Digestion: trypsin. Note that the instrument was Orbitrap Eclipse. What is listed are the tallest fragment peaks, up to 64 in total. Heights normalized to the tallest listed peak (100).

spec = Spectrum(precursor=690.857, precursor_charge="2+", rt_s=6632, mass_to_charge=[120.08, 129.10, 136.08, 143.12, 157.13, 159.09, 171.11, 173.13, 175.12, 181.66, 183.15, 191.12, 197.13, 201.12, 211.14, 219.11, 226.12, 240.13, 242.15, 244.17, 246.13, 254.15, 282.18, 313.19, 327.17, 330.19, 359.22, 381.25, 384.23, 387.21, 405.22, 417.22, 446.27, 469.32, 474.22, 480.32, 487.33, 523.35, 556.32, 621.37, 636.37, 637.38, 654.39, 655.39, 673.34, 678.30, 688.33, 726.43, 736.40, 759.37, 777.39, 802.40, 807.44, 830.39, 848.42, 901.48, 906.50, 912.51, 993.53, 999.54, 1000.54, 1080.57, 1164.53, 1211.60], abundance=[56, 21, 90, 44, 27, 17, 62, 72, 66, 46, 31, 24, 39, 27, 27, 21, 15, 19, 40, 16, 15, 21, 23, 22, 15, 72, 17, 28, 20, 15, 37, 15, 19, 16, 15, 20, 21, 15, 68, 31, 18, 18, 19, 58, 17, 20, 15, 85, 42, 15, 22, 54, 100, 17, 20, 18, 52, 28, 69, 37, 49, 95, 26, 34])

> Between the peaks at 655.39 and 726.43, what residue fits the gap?
Gap of 71.04 observed, consistent with residue mass 71.04 for alanine (A).

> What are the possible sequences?
  FAYSWAVGPAVGR (99%)

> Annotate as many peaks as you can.
- y1, 175.12
- y6, 556.32
- y7, 655.39
- y8, 726.43
- y9, 912.51
- y10, 999.54
- b2, 219.11
- a2, 191.12
- int(GPA), 226.12
- int(VGP), 254.15
- imm(F), 120.08
- imm(Y), 136.08
- imm(W), 159.09
Another precursor seems to contribute: VAMSSVADYLAVR (2+), giving b2 171.11, y5 621.37, y6 736.40, y7 807.44, y8 906.50, y10 1080.57